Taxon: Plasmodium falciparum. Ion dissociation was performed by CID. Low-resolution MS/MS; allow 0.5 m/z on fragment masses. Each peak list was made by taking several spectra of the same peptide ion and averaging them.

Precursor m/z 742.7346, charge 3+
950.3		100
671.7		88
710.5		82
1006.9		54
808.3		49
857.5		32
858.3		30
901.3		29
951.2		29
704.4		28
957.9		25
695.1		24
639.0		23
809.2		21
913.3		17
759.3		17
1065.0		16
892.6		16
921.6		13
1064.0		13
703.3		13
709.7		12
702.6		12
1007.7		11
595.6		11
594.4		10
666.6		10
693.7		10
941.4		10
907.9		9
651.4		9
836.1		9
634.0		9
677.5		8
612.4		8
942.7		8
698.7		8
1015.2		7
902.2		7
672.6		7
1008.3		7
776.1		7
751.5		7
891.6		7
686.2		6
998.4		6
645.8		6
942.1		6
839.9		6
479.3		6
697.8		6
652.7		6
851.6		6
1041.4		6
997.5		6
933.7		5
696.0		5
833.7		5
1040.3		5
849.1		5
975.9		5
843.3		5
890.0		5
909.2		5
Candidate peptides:
#1 VDIGQVLLSIRT(+79.97)KENFVSK 0.55
#2 VDIGQVLLSIRTKENFVS(+79.97)K 0.20
#3 VDIGQVLLS(+79.97)IRTKENFVSK 0.20
Same sequence; the site is what is uncertain.
Annotation, assuming the first:
y16++: 950.3
y17+++: 671.7
precursor-H3PO4+++: 710.5
y17++: 1006.9
y13++: 808.3
y14++: 857.5
y16-H3PO4++: 901.3
y11++: 695.1
y15++: 921.6
y18++: 1064.0
b13-H3PO4++: 703.3
y12-H3PO4++: 702.6
y5: 594.4
y10++: 651.4
y16+++: 634.0
b6: 612.4
y12++: 751.5
y7: 851.6